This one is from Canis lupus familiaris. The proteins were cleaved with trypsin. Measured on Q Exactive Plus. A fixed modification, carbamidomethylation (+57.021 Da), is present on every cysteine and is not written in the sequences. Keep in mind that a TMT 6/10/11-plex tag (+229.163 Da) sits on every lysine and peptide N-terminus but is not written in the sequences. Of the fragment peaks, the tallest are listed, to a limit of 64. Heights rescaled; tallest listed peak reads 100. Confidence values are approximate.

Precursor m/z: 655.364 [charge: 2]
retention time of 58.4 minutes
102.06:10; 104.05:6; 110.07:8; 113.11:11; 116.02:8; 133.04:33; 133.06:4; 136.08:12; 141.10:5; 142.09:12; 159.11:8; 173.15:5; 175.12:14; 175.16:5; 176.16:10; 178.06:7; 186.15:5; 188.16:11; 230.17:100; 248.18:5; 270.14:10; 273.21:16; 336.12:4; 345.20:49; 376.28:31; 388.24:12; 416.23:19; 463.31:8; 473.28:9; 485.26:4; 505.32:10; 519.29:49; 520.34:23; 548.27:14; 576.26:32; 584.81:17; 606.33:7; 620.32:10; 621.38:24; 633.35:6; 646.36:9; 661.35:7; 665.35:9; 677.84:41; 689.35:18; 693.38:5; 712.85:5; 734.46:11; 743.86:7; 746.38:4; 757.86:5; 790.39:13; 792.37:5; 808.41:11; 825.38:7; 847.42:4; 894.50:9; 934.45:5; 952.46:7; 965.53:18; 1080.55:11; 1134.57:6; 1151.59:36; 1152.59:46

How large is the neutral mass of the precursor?
It comes to 1308.713 Da, via (m/z − 1.00728) × 2.

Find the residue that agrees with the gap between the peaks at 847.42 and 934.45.
The separation is 87.03, consistent with serine (S) at residue mass 87.03.

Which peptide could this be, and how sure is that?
{"DACLTGSK": "confident"}

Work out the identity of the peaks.
  376.28 y(1) +K
  463.31 y(2) +S
  621.38 y(4) +TG
  734.46 y(5) +L
  894.50 y(6) +C
  965.53 y(7) +A
  345.20 b(1) +D
  416.23 b(2) +A
  576.26 b(3) +C
  689.35 b(4) +L
  790.39 b(5) +T
  847.42 b(6) +G
  934.45 b(7) +S
  388.24 a(2)
  548.27 a(3)
  661.35 a(4)
  646.36 p-H2O++
  133.04 imm C(cam)
  230.17 tag ion

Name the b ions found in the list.
b1, b2, b3, b4, b5, b6 and b7.